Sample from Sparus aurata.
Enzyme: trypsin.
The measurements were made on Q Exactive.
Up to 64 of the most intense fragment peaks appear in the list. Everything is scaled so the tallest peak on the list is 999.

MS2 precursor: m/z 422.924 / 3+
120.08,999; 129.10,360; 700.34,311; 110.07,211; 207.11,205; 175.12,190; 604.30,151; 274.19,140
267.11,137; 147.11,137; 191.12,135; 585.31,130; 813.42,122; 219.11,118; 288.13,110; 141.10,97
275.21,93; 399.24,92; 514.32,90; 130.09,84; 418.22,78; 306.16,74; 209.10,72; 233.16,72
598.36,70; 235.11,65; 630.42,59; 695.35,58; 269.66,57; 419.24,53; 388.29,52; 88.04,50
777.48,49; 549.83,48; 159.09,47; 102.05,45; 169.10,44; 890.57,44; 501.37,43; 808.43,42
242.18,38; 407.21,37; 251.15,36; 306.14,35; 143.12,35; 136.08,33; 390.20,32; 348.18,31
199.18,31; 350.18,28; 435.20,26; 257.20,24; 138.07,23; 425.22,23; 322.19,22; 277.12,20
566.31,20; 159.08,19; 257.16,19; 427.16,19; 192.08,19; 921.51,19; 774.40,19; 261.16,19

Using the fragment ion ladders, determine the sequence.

Given a precursor m/z of 422.924 and a charge of 3+, the neutral mass equals 1265.750 Da.

y ions, from the C-terminus, starting at water plus a proton (19.018):
y1 147.11: +128.09 = K
y2 275.21: +128.10 = K
y3 388.29: +113.08 = L/I
y4 501.37: +113.08 = L/I
y5 630.42: +129.05 = E
y6 777.48: +147.06 = F
y7 890.57: +113.09 = L/I
Taking the last y ion from MH+ leaves 376.19 = a stretch of undetermined residues

Combined: <376.19>LFELLKK. These steps give only the mass of each gap. L is written for L/I.

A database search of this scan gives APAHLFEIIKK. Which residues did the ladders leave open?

APAH weighs 376.186, for the gap of 376.19.
The whole peptide comes to 1265.750 Da, against 1265.750 measured.

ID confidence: 0.99
Ion assignments: imm F at 120.08, y(1)-H2O+ at 129.10, imm H at 110.07, y(1)+ at 147.11, a(2)+ at 141.10, y(2)+ at 275.21, y(10)+++ at 399.24, y(8)++ at 514.32, y(1)-NH3+ at 130.09, y(10)++ at 598.36, y(5)+ at 630.42, int PAHLFE at 695.35, int PAHL at 419.24, y(3)+ at 388.29, y(6)+ at 777.48, y(9)++ at 549.83, imm E at 102.05, b(2)+ at 169.10, y(7)+ at 890.57, y(4)+ at 501.37, int LFE at 390.20, y(2)-H2O+ at 257.20, int AHL at 322.19, int PAHLF at 566.31